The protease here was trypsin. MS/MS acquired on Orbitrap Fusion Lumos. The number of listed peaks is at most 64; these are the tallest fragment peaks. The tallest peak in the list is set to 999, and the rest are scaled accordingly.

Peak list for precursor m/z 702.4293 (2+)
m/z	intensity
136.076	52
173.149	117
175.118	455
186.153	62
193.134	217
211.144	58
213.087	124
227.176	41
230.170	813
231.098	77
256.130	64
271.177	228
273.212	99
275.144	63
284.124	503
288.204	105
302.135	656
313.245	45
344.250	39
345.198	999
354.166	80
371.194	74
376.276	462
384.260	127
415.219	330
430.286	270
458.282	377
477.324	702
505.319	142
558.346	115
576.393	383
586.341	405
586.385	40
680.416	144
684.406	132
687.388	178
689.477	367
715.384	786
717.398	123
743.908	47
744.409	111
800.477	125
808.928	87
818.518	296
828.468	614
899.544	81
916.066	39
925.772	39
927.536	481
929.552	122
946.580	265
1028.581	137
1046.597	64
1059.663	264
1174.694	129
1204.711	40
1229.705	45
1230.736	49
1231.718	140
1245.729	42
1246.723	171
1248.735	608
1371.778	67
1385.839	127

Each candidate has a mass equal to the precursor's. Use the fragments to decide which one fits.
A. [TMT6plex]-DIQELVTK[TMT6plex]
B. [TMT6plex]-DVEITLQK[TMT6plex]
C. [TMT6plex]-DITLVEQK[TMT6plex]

The answer is A, [TMT6plex]-DIQELVTK[TMT6plex].

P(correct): 0.99
Ions assigned:
230.170	whole tag
345.198	b1
371.194	internal IQE
376.276	y1
430.286	a2
458.282	b2
477.324	y2
558.346	a3
576.393	y3
586.341	b3
687.388	a4
689.477	y4
715.384	b4
800.477	a5
818.518	y5
828.468	b5
899.544	a6
927.536	b6
929.552	y6-17
946.580	y6
1028.581	b7
1059.663	y7